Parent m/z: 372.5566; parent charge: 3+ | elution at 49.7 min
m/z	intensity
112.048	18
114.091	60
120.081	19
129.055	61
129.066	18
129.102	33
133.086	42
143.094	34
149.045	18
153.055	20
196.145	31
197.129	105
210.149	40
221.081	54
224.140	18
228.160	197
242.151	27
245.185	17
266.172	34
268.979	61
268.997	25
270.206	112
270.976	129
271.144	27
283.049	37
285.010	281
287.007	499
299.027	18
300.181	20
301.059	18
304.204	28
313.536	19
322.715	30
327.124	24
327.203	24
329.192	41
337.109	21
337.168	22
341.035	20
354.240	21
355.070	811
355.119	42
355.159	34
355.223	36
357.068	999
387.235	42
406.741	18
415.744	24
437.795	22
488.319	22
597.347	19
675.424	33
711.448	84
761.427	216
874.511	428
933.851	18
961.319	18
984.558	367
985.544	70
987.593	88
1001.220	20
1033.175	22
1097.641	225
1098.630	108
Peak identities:
- y(4), 488.319
- y(5)^2+, 322.715
- y(6)^2+, 387.235
- y(7), 874.511
- y(8), 987.593
- b(2), 242.151
- b(8), 984.558
- y(1)-H2O, 114.091
- b(2)-H2O, 224.140
Best match: QLTERIRSI (99%)
Formula: C47H86N16O15
Matched intensity: 18%
Backbone bonds with an ion: 6 of 8
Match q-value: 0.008
Protein: Ribosome-binding protein 1 (RRBP1, Q9P2E9)
Species: Homo sapiens
Observed mass: 1114.648 Da
Order not fixed by the main ion series: I6-S8

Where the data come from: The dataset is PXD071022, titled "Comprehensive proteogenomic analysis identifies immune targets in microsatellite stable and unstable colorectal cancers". Sampled organism(s): Homo sapiens. Sample details: material: primary tumor tissue (colon); clinical group: colorectal adenocarcinoma; extract: HLA class I peptides (W6/32 immunoprecipitation). Take into account that no protease digestion was applied to these peptides. Tandem mass spectra were obtained on Orbitrap Ascend.